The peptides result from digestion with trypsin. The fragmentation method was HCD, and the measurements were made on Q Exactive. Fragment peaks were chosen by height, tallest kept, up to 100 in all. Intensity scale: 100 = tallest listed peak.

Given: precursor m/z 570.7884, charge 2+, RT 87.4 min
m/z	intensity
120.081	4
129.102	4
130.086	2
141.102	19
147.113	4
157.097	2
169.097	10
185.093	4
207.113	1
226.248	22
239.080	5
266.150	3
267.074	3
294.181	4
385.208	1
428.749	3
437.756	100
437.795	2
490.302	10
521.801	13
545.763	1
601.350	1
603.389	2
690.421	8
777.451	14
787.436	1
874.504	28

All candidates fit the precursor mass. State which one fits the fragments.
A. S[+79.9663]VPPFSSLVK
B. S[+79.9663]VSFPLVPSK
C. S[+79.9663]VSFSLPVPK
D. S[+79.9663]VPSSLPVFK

Answer D: S[+79.9663]VPSSLPVFK.

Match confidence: 0.99
Peaks accounted for: 120.081 (imm(F)) | 129.102 (y1-H2O+) | 130.086 (y1-NH3+) | 147.113 (y1+) | 157.097 (internal-PS-CO) | 169.097 (b2-H3PO4+) | 185.093 (internal-PS) | 239.080 (a2+) | 266.150 (b3-H3PO4+) | 267.074 (b2+) | 294.181 (y2+) | 385.208 (internal-PSSL) | 428.749 (y8-H2O++) | 437.756 (y8++) | 490.302 (y4+) | 521.801 (prec-H3PO4++) | 603.389 (y5+) | 690.421 (y6+) | 777.451 (y7+) | 874.504 (y8+)